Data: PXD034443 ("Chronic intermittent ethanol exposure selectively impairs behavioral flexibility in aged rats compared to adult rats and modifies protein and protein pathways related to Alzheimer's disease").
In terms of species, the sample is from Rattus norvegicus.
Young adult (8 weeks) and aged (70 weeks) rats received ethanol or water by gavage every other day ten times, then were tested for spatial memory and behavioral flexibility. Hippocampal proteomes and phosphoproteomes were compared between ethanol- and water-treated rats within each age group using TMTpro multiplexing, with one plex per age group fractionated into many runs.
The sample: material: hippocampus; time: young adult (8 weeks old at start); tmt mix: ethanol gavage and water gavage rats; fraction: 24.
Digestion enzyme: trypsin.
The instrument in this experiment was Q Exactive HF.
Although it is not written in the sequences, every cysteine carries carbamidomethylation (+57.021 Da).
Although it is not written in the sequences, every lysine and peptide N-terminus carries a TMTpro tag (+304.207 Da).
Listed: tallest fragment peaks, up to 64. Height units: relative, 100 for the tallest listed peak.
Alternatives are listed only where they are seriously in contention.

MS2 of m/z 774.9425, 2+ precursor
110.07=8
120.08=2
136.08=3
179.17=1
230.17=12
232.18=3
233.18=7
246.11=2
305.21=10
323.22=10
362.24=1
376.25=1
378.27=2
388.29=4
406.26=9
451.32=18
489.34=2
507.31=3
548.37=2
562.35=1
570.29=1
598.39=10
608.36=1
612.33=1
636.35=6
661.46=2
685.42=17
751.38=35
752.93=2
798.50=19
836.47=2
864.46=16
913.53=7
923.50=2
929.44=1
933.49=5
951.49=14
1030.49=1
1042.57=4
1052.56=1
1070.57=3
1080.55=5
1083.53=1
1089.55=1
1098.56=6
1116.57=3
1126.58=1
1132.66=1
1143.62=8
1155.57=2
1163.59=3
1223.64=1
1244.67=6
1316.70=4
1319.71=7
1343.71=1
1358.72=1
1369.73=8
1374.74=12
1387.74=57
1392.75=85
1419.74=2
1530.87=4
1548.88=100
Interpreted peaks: 451.32 y1 +K; 598.39 y2 +F; 685.42 y3 +S; 798.50 y4 +L; 913.53 y5 +D; 1042.57 y6 +E; 1143.62 y7 +T; 406.26 b1 +T; 507.31 b2 +T; 636.35 b3 +E; 751.38 b4 +D; 864.46 b5 +L; 951.49 b6 +S; 1098.56 b7 +F; 1126.58 y7-NH3; 933.49 b6-H2O; 1080.55 b7-H2O; 378.27 a1; 608.36 a3; 836.47 a5; 923.50 a6; 1070.57 a7; 1548.88 p; 120.08 imm(F); 305.21 tag ion
First choice: TTEDLSFK
Est. probability: 99%
Modified residues: only the fixed ones
Calculated mass: 1547.8692 Da
Mass error: +0.8 ppm
Explained intensity: 53%
Source protein: Tyrosine-protein kinase Yes (Yes1, F1LM93)
Residues: 104-111
Neutral mass: 1547.870 Da